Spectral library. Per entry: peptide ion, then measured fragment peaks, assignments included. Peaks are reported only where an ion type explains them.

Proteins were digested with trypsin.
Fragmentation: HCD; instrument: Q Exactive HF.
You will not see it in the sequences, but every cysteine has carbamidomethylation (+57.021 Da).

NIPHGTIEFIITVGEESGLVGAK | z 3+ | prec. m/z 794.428
120.0811;27 = imm. F
129.1022;11 = y(1)-H2O
130.0861;5 = y(1)-NH3
147.1120;7 = y(1)
187.1436;6 = internal TI-CO
197.1285;8 = internal TI-H2O
200.1389;17 = a(2)
201.1233;9 = y(2)-NH3
215.1382;10 = internal TI
228.1343;9 = b(2)
258.1465;5 = y(3)-NH3
275.1726;27 = y(3)
374.2413;12 = y(4)
487.3232;5 = y(5)
505.2603;10 = b(9)^2+
505.7591;10 = b(9)^2+ iso1
544.3466;18 = y(6)
561.8018;8 = b(10)^2+
631.3796;20 = y(7)
635.3174;15 = internal PHGTIE
733.3987;9 = b(7)
760.4211;16 = y(8)
862.4440;35 = b(8)
889.4658;23 = y(9)
928.4870;8 = y(10)-H2O
946.4843;100 = y(10)
1009.5098;70 = b(9)
1045.5667;26 = y(11)
1122.5939;51 = b(10)
1146.6058;27 = y(12)
1259.6796;13 = y(13)
1318.7230;18 = b(12)-H2O
Certainty: high, 99%

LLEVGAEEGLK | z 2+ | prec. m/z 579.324
129.0664;4 = internal GA
129.1018;14 = y(1)-H2O
147.1124;12 = y(1)
199.1805;100 = a(2)
201.1232;11 = internal EV-CO
211.1085;7 = internal EV-H2O
215.1385;9 = internal LE-CO
227.1754;55 = b(2)
228.1348;13 = internal VGA
229.1183;6 = internal EV
243.1341;14 = internal LE
260.1990;5 = y(2)
317.2186;22 = y(3)
356.2186;17 = b(3)
446.2623;12 = y(4)
575.3077;13 = y(5)
646.3447;12 = y(6)
703.3641;70 = y(7)
802.4303;51 = y(8)
913.4578;22 = y(9)-H2O
931.4717;87 = y(9)
1044.5635;16 = y(10)
Certainty: high, 99%

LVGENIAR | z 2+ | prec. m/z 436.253
158.0922;2 = y(1)-NH3
175.1191;9 = y(1)
185.1648;43 = a(2)
187.0706;1 = internal GE
213.1593;7 = b(2)
229.1295;2 = y(2)-NH3
246.1563;3 = y(2)
270.1821;1 = b(3)
301.1141;7 = internal GEN
359.2401;2 = y(3)
414.1974;2 = internal GENI
456.2596;1 = y(4)-NH3
473.2823;11 = y(4)
602.3283;4 = y(5)
641.3352;2 = y(6)-H2O
642.3268;4 = y(6)-NH3
659.3463;100 = y(6)
758.4168;17 = y(7)
Certainty: high, 99%